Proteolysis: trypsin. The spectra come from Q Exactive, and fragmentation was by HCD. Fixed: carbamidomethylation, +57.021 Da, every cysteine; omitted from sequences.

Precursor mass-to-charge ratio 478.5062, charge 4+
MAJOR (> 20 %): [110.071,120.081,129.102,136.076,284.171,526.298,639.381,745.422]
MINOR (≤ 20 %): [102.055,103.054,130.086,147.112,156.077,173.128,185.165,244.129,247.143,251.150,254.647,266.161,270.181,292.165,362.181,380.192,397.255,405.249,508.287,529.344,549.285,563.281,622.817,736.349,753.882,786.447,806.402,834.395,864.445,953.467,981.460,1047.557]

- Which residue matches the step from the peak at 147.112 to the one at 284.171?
  The two peaks differ by 137.059; this matches histidine (H), residue mass 137.059.

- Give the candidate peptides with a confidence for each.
  YKLSEDKGGFFLEIHK
How sure: very strong

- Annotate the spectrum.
  102.055 (immonium E) | 110.071 (immonium H) | 120.081 (immonium F) | 129.102 (y1-H2O) | 130.086 (y1-NH3) | 136.076 (immonium Y) | 147.112 (y1) | 244.129 (internal DK) | 251.150 (internal IH) | 254.647 (y4-H2O(2+)) | 266.161 (y2-H2O) | 284.171 (y2) | 292.165 (b2) | 362.181 (internal EIH-H2O) | 380.192 (internal EIH) | 397.255 (y3) | 405.249 (b3) | 508.287 (y4-H2O) | 526.298 (y4) | 563.281 (b10(2+)) | 639.381 (y5) | 736.349 (b6) | 753.882 (y13(2+)) | 786.447 (y6) | 864.445 (b7) | 1047.557 (y9)

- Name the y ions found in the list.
  y1, y2, y3, y4, y5, y6, y9 and y13.

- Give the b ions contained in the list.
  b2, b3, b6, b7 and b10.

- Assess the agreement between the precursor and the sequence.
  By calculation the m/z is 478.5057, which means an error of +1.0 ppm.